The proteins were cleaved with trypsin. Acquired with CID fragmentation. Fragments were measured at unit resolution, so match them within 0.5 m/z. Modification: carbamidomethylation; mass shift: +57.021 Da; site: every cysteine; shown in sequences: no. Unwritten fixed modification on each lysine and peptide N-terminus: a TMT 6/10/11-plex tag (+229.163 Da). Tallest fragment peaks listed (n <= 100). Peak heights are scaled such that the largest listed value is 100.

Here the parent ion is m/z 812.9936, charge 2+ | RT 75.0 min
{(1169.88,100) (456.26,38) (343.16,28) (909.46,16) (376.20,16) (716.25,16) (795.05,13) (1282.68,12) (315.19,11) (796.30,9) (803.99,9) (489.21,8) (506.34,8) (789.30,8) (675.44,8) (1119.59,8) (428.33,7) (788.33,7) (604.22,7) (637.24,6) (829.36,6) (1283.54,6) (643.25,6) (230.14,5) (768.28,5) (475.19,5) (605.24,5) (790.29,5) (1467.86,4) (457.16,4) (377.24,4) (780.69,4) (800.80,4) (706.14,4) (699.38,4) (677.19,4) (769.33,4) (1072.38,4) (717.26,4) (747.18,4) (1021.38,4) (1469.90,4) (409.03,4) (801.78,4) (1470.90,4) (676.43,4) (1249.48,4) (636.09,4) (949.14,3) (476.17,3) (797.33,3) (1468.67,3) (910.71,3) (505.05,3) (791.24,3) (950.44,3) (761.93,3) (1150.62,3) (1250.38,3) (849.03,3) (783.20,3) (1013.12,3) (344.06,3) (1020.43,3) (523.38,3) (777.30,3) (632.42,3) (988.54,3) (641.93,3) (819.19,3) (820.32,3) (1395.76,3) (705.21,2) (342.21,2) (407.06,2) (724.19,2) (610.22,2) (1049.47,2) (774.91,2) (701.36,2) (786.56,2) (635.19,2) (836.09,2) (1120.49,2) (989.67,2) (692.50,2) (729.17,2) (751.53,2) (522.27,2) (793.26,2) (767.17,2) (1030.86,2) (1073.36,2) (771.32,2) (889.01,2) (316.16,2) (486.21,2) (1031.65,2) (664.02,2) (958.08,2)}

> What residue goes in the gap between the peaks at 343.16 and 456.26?
The separation is 113.10, consistent with leucine or isoleucine (L/I) at residue mass 113.08.

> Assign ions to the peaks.
409.03 → y3 +SFR
716.25 → y6 +PLP
829.36 → y7 +L
1282.68 → y11
343.16 → b1 +L
456.26 → b2 +L
610.22 → b4 +PG
909.46 → b6 +WL
1119.59 → b8 +PL
489.21 → y4-NH3
699.38 → y6-NH3
988.54 → b7-H2O
315.19 → a1
428.33 → a2
803.99 → parent-H2O++
457.16 → b2 isotope
717.26 → y6 isotope
989.67 → b7-H2O isotope
1120.49 → b8 isotope
1283.54 → y11 isotope

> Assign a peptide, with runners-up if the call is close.
LLPGWLPLPSFR (prob. 0.99)